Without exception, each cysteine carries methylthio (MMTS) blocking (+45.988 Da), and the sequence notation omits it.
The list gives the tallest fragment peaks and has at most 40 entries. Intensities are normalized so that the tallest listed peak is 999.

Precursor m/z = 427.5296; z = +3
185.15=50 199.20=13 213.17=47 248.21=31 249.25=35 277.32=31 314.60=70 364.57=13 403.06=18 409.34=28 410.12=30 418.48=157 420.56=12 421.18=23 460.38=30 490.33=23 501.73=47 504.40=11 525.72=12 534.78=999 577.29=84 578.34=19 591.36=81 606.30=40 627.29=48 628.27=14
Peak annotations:
ion	m/z
a2	185.15
b2	213.17
y8++	460.38
y9++	534.78
y10++	591.36
Candidate: VLCSAEEDRGR, probability 90%
PTMs: only the fixed ones
Molecular formula: C49H85N17O19S2
Calculated monoisotopic mass: 1279.5649 Da
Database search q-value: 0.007
Source protein: Regucalcin (BEMITA_LOCUS8780, A0A9P0AGF3)
Protein positions: 126-136
Protein's organism: Bemisia tabaci

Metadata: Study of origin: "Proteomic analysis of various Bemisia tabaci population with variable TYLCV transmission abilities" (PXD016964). Sample organism: Bemisia tabaci. Whole-body proteomes of nine laboratory-reared whitefly populations from two cryptic species (MEAM1 and MED) differing in their ability to transmit Tomato yellow leaf curl virus were compared. The aim was to find insect and bacterial symbiont proteins associated with efficient virus transmission, with three biological and three technical replicates per population. Sample details: material: whole adult insects; medium: cotton seedlings. enzyme=trypsin. The measurements were made on LTQ Orbitrap Velos. Expect fragment mass errors of up to 0.5 m/z.